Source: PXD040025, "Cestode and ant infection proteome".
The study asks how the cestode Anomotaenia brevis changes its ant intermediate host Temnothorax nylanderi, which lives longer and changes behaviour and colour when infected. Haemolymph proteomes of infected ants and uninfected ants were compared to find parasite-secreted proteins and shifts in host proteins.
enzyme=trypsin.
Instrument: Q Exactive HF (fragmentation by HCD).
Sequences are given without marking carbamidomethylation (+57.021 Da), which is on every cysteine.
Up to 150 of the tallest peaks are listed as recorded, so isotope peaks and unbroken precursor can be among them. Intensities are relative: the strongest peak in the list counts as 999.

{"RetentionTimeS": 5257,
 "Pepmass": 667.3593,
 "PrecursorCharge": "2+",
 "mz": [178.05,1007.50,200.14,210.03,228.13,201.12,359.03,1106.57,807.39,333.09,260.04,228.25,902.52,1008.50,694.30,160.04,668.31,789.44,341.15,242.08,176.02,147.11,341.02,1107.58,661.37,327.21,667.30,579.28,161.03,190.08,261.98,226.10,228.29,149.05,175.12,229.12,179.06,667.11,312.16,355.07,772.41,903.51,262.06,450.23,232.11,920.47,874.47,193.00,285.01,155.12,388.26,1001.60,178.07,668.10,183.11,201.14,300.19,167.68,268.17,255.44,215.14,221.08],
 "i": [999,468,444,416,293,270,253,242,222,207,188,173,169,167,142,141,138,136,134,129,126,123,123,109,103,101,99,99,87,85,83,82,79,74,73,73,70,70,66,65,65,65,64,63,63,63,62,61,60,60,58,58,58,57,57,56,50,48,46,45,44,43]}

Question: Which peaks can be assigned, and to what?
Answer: 175.12 y(1), 200.14 a(2), 201.14 a(2) isotope, 228.13 b(2), 300.19 int. LVS, 327.21 b(3), 450.23 y(4), 579.28 y(5), 694.30 y(6), 807.39 y(7), 920.47 y(8), 1007.50 y(9), 1008.50 y(9) isotope, 1106.57 y(10)

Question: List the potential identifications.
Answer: NLVSLLDETSSR
Probability: 90%